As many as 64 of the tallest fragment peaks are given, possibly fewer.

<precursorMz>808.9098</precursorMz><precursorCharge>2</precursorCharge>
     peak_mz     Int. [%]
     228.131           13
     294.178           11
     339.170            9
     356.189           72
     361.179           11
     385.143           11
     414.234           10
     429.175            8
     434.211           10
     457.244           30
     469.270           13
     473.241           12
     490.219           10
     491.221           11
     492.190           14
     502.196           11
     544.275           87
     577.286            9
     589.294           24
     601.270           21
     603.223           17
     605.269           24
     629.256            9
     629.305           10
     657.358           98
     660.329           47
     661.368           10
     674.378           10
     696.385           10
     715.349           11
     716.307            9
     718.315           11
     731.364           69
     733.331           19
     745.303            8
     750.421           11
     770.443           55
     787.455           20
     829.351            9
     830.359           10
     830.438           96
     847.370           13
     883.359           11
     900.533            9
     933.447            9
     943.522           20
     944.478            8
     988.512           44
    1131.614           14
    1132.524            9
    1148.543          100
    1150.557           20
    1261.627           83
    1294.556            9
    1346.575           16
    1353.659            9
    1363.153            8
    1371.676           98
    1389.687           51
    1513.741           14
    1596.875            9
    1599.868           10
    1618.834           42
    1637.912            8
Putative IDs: {"NIQLC[Carbamidomethyl]W[Dioxidation]ILSYFK": 0.90}
Theoretical neutral mass: 1615.8069 Da; Mass error: -1.1 ppm; Intensity explained: 54%; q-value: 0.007; Taxon: Mus musculus; Residues the ladder does not order: N1-I2, F11-K12
Assignments:
294.178,y2
457.244,y3
544.275,y4
657.358,y5
770.443,y6
988.512,y7
1148.543,y8
1261.627,y9
1389.687,y10
228.131,b2
356.189,b3
469.270,b4
629.305,b5
847.370,b6
1371.676,y10-H2O
339.170,b3-NH3
829.351,b6-H2O
830.359,b6-NH3
492.190,int. LC[Carbamidomethyl]W[Dioxidation]
605.269,int. LC[Carbamidomethyl]W[Dioxidation]I

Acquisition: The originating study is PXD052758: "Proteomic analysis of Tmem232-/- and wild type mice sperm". The sample was obtained from Mus musculus. Recorded for this sample: material: sperm from caudal epididymis; time: 8 weeks old; multiplexed genotypes: Tmem232 knockout and wild type. The proteins were cleaved with trypsin. Acquisition instrument: timsTOF Pro. The software merged each recognised isotope cluster into one peak at charge 1.